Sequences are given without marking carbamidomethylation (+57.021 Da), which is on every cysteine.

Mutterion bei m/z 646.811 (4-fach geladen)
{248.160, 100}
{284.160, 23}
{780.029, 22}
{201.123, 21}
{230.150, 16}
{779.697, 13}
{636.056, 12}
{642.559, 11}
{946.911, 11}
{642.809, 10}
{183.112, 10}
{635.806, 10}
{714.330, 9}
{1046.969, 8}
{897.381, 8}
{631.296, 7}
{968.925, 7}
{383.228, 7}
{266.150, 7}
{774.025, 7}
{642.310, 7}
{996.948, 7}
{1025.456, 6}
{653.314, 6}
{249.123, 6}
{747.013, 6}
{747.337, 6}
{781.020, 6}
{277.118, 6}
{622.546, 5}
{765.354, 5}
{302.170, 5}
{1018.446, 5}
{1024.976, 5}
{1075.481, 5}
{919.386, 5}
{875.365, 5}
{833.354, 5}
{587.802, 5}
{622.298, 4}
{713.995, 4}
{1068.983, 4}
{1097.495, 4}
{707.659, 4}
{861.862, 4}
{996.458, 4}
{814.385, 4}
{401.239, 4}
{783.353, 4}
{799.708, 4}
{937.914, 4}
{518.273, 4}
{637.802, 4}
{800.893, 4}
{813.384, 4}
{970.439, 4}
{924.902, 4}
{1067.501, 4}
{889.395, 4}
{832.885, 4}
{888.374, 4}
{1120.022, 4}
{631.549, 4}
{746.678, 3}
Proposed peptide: VTTVVATPGQGPDRPQEVSYTDTK + a calcium ion in place of two protons (+37.947 Da) (site open), tentative
Observed mass: 2583.215 Da
Interpreted peaks:
{248.160, 100} "y2"
{284.160, 23} "b3-18"
{780.029, 22} "?"
{201.123, 21} "b2"
{230.150, 16} "y2-18"
{779.697, 13} "?"
{636.056, 12} "?"
{642.559, 11} "prec-17^4+"
{946.911, 11} "?"
{642.809, 10} "prec-17^4+ M+1"
{183.112, 10} "b2-18"
{635.806, 10} "?"
{714.330, 9} "y6"
{1046.969, 8} "?"
{897.381, 8} "?"
{631.296, 7} "?"
{968.925, 7} "?"
{383.228, 7} "b4-18"
{266.150, 7} "?"
{774.025, 7} "?"
{642.310, 7} "prec-18^4+"
{996.948, 7} "?"
{1025.456, 6} "?"
{653.314, 6} "?"
{249.123, 6} "?"
{747.013, 6} "?"
{747.337, 6} "?"
{781.020, 6} "?"
{277.118, 6} "?"
{622.546, 5} "?"
{765.354, 5} "?"
{302.170, 5} "b3"
{1018.446, 5} "?"
{1024.976, 5} "?"
{1075.481, 5} "?"
{919.386, 5} "?"
{875.365, 5} "?"
{833.354, 5} "?"
{587.802, 5} "?"
{622.298, 4} "?"
{713.995, 4} "?"
{1068.983, 4} "?"
{1097.495, 4} "?"
{707.659, 4} "?"
{861.862, 4} "?"
{996.458, 4} "?"
{814.385, 4} "?"
{401.239, 4} "b4"
{783.353, 4} "?"
{799.708, 4} "?"
{937.914, 4} "?"
{518.273, 4} "?"
{637.802, 4} "?"
{800.893, 4} "?"
{813.384, 4} "?"
{970.439, 4} "?"
{924.902, 4} "?"
{1067.501, 4} "?"
{889.395, 4} "?"
{832.885, 4} "?"
{888.374, 4} "?"
{1120.022, 4} "?"
{631.549, 4} "?"
{746.678, 3} "?"

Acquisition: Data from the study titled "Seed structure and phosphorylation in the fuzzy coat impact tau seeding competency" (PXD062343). Sample: Homo sapiens. The study asks how tau filament core structure and phosphorylation of the disordered fuzzy coat affect tau seeding in primary neurons and mice. For the proteomics part, tau was phosphorylated in vitro with single kinases (CK1 delta, GSK3 beta, SAPK4) or a combination of all three. Excised gel bands were analysed by LC-MS/MS to map phosphorylation sites against untreated tau, with one run per treatment. Sample details: treatment: GSK3 beta + SAPK4 (MAPK13) + CK1 delta kinases. Digestion of the proteins employed trypsin. MS instrument: Orbitrap Exploris 480 | fragmentation: HCD.